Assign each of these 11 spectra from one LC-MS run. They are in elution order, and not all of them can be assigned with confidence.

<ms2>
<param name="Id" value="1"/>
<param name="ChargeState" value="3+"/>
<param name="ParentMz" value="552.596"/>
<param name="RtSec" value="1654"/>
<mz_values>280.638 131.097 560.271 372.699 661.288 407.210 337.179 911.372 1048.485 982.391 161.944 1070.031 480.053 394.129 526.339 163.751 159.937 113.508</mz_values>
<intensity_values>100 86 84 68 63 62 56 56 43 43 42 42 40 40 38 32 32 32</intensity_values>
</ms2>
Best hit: HREHIASYGEGNER via the M+1 peak
Estimated confidence: highly likely, 85%
Next best: something else (less likely, 15%)
Monoisotopic mass: 1653.7608 Da
Intensity explained: 51%
Fragment assignments: b4++ 280.638, b4+ 560.271, b6++ 372.699, y6+ 661.288, b7-H2O++ 407.210, b5++ 337.179, y8+ 911.372

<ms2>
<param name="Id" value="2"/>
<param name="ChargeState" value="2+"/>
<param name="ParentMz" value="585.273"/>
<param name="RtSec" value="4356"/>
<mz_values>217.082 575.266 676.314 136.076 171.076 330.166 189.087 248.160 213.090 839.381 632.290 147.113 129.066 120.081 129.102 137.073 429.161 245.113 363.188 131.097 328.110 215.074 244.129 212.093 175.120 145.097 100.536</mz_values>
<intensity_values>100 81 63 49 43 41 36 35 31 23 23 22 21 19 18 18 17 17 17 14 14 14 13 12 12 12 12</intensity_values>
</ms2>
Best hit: TDLYTPDDTK via the M+1 peak
Estimated confidence: almost certain, 99%
Next best: -
Monoisotopic mass: 1167.5295 Da
Intensity explained: 65%
Protein: Beta-fructofuranosidase (LOC112283601, A0A2K1KFF0)
Fragment assignments: b2+ 217.082, y5+ 575.266, y6+ 676.314, imm. Y 136.076, b3+ 330.166, a2+ 189.087, y2+ 248.160, y7+ 839.381, y1+ 147.113, y1-H2O+ 129.102, int TPDD 429.161, y3+ 363.188

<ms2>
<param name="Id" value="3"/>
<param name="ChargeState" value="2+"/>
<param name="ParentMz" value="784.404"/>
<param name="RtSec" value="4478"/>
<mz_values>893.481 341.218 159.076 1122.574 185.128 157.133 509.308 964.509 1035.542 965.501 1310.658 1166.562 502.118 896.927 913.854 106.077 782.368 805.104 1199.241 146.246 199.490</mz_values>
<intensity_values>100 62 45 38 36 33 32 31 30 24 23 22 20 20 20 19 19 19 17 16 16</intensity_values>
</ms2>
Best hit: SAVSTSAAPESAPAPPK
Estimated confidence: almost certain, 99%
Next best: -
Monoisotopic mass: 1566.7890 Da
Intensity explained: 56%
Protein: Flavodoxin-like domain-containing protein (LOC112291487, A9RYP3)
Fragment assignments: y9+ 893.481, y3+ 341.218, b2+ 159.076, y12+ 1122.574, y5+ 509.308, y10+ 964.509, y11+ 1035.542, y14+ 1310.658

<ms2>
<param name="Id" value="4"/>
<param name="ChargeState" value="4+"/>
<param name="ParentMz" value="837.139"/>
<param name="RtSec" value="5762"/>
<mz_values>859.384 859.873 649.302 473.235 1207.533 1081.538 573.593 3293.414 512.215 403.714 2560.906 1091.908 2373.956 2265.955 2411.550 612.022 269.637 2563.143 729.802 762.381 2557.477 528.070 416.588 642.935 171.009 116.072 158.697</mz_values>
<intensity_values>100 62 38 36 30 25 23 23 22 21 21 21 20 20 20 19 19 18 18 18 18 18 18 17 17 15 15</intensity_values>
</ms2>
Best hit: RPPQQQASSTPSSFGAPPMGEPSEPDAHPDNK via the M+1 peak
Estimated confidence: about even, 60%
Next best: something else (about even, 40%)
Fragment assignments: y16++ 859.384, y4+ 473.235, b10+ 1081.538, int PPMGE 512.215, b7++ 403.714

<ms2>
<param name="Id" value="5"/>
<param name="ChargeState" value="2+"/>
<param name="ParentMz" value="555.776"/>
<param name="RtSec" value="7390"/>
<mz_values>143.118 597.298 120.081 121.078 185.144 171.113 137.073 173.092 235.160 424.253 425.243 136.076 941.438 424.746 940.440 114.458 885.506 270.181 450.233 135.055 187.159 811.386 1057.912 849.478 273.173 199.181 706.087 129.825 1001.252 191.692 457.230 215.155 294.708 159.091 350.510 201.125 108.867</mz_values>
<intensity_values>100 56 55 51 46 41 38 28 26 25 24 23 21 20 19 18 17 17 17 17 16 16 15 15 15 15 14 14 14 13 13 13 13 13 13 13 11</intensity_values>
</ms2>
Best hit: GIEDVFTSSR
Estimated confidence: more likely than not, 75%
Next best: something else (less likely, 25%)
Fragment assignments: a2+ 143.118, y5+ 597.298, imm. F 120.081, b2+ 171.113, y8+ iso1 941.438, y8+ 940.440, y4+ 450.233, y7+ 811.386, int IEDV 457.230

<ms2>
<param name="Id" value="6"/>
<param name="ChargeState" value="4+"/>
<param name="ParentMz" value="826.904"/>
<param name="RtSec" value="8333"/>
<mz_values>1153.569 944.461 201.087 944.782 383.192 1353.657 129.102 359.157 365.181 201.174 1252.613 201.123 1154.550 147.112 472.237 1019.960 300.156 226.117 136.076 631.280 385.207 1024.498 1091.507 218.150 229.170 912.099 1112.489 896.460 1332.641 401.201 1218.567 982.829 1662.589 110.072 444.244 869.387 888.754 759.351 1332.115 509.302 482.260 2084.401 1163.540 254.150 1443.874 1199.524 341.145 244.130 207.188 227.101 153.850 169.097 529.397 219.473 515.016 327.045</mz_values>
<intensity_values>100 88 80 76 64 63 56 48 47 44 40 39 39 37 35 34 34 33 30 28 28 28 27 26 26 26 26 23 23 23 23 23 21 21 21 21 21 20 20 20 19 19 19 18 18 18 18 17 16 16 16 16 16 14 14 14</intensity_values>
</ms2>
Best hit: DKDLPAGGLLVWHIDETKDDNTSEQTNYK via the M+2 peak
Estimated confidence: highly likely, 90%
Next best: -
Monoisotopic mass: 3301.5739 Da
Intensity explained: 35%
Protein: Peptidase M6-like domain-containing protein (LOC112290453, A0A7I4AJ60)
Fragment assignments: y25+++ 944.461, y1-H2O+ 129.102, b3+ 359.157, b23-NH3++ 1252.613, y1+ 147.112, b4+ 472.237, b2-H2O+ 226.117, imm. Y 136.076, y24+++ 912.099, y18++ 1112.489, y20++ 1218.567, imm. H 110.072, a4+ 444.244, y7+ 869.387, y23++ 1332.115, b10-NH3++ 482.260, y10+ 1199.524, b3-H2O+ 341.145, b2+ 244.130, b2-NH3+ 227.101

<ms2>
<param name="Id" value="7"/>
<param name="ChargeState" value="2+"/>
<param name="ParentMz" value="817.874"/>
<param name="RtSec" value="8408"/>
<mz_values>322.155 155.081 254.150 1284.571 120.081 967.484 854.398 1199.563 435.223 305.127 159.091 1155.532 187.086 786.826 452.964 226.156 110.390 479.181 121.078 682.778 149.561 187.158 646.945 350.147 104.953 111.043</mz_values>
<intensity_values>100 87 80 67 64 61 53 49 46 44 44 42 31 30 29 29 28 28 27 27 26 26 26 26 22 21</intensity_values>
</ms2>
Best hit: WYEGMLSSGYEGVR via the M+1 peak
Estimated confidence: highly likely, 90%
Next best: -
Monoisotopic mass: 1632.7242 Da
Intensity explained: 38%
Protein: magnesium chelatase (LOC112287734, A0A2K1JYZ2)
Fragment assignments: a2+ 322.155, y12+ 1284.571, y9+ 967.484, y8+ 854.398, imm. W 159.091, y11+ 1155.532, b3+ 479.181, b2+ 350.147

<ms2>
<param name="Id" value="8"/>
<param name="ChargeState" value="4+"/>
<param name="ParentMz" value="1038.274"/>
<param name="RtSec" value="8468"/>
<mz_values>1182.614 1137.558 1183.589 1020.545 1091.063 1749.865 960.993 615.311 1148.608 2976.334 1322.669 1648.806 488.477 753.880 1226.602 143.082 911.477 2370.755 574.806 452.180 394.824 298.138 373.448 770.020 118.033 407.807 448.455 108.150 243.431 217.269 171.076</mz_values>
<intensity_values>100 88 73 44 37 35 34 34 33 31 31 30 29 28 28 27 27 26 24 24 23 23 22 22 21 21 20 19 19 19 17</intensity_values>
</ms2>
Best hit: AAAENITHVLQSSTTSSSPSPYAVTPAETLPEPSEPEKPK via the M+1 peak
Estimated confidence: about even, 60%
Next best: something else (about even, 40%)
Fragment assignments: y22++ 1182.614, y10+ 1137.558, b10+ 1020.545, y16+ 1749.865, int PSPYAV 615.311, b11+ 1148.608, b13+ 1322.669, b15-H2O++ 753.880, b2+ 143.082, y8+ 911.477, b11++ 574.806, int PAE 298.138

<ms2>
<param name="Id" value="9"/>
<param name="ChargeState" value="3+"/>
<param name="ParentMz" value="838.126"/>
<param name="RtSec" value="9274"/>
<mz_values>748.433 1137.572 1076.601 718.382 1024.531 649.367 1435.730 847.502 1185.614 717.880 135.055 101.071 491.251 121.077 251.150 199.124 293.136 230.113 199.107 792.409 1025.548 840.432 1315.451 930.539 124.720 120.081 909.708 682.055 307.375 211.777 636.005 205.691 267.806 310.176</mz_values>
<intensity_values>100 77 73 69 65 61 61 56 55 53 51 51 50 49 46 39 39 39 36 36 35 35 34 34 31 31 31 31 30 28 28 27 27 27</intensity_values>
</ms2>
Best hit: LHLGEVVVTQPTVGSNVEELVYK via the M+2 peak
Estimated confidence: highly likely, 90%
Next best: -
Monoisotopic mass: 2509.3428 Da
Intensity explained: 42%
Fragment assignments: b7+ 748.433, y10+ 1137.572, b10+ 1076.601, y13++ iso1 718.382, b6+ 649.367, b8+ 847.502, y13++ 717.880, imm. Q 101.071, b2+ 251.150, b9-H2O+ 930.539, y2+ 310.176

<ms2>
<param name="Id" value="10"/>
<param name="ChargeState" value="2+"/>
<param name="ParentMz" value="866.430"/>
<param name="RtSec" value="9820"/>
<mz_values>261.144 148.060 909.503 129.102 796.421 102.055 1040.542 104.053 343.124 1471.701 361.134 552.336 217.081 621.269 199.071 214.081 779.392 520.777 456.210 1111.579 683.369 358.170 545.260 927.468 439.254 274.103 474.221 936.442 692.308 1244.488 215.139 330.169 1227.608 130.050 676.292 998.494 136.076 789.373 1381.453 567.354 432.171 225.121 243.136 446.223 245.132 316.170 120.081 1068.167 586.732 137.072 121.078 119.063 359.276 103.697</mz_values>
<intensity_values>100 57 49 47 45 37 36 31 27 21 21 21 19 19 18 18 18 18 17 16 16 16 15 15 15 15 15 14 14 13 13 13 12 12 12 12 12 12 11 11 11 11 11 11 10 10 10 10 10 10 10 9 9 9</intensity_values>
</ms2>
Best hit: DNKPDLILMASGSELE
Estimated confidence: highly likely, 90%
Next best: -
Monoisotopic mass: 1730.8397 Da
Intensity explained: 62%
Fragment assignments: y2+ 261.144, y1+ 148.060, b8+ 909.503, b7+ 796.421, imm. E 102.055, b9+ 1040.542, imm. M 104.053, b14+ 1471.701, int SGSE 361.134, int PDLIL 552.336, int SE 217.081, y6+ 621.269, int SE-H2O 199.071, b7-NH3+ 779.392, b9++ 520.777, b10+ 1111.579, b3+ 358.170, int PDLI 439.254, int GSE 274.103, y9+ 936.442, y7+ 692.308, y1-H2O+ 130.050, y2-H2O+ 243.136, int LM 245.132, int LMA 316.170

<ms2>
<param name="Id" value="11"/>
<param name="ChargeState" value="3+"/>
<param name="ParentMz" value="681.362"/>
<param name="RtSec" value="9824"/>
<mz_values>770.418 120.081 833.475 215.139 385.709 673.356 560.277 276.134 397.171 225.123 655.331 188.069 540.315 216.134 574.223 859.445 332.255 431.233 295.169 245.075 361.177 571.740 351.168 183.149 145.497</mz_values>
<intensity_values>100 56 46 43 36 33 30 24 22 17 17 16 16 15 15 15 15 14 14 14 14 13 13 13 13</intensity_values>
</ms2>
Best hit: GAFIEPTVIEDVPIEANAR via the M+1 peak
Estimated confidence: highly likely, 90%
Next best: -
Monoisotopic mass: 2040.0528 Da
Intensity explained: 52%
Protein: NADP-dependent glyceraldehyde-3-phosphate dehydrogenase (LOC112284313, A9SS48)
Fragment assignments: y7+ 770.418, imm. F 120.081, y7++ 385.709, y6+ 673.356, y5+ 560.277, b3+ 276.134, int PTVIED 655.331, y4+ 431.233, int ED 245.075

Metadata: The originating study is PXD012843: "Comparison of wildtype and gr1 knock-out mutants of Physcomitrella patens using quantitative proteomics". Sample origin: Physcomitrium patens. 15N metabolic labelling of protonema, mill homogenisation, SDS extraction, FASP tryptic digestion; nanoLC C18 50 cm gradient on Q Exactive Plus, positive mode, top-12 HCD data-dependent acquisition. Experimental condition: material: protonema; treatment: high light; time: 1 h; mixed genotypes: wild type background (plastid roGFP2 sensor line) and gr1 knockout. The protease here was trypsin. The fragmentation method was HCD.